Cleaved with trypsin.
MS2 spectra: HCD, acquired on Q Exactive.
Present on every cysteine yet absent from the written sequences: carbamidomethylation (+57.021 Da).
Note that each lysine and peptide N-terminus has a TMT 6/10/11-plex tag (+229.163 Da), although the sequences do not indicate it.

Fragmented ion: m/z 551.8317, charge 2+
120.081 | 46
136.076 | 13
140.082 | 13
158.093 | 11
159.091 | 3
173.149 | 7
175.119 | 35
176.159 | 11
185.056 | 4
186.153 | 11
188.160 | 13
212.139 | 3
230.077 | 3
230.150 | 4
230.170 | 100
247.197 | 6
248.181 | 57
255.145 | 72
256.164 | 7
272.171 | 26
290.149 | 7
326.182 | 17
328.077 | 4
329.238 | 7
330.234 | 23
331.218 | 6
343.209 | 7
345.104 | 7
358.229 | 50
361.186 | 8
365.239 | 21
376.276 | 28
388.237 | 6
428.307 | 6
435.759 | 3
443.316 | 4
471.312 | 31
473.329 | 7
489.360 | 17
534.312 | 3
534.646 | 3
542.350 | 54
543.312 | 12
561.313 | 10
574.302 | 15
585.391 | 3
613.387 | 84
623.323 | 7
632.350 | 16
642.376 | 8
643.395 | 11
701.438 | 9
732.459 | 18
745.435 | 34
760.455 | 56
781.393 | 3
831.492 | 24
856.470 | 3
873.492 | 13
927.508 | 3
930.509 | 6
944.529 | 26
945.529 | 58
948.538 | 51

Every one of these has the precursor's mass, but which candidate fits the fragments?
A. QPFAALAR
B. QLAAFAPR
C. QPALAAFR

B (QLAAFAPR). Counting the matched b and y ions gives 3 for A, 12 for B and 3 for C.

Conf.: 99%
What each peak is: 230.170 -> whole tag, 613.387 -> b4, 255.145 -> y2-NH3, 760.455 -> b5, 542.350 -> b3, 358.229 -> b1, 120.081 -> imm. F, 175.119 -> y1, 745.435 -> y7, 471.312 -> b2, 272.171 -> y2, 831.492 -> b6, 330.234 -> a1, 732.459 -> a5, 326.182 -> y3-NH3, 632.350 -> y6, 158.093 -> y1-NH3, 561.313 -> y5, 361.186 -> int. AAFA, 343.209 -> y3, 290.149 -> int. AAF, 256.164 -> int. LAA, 443.316 -> a2, 585.391 -> a4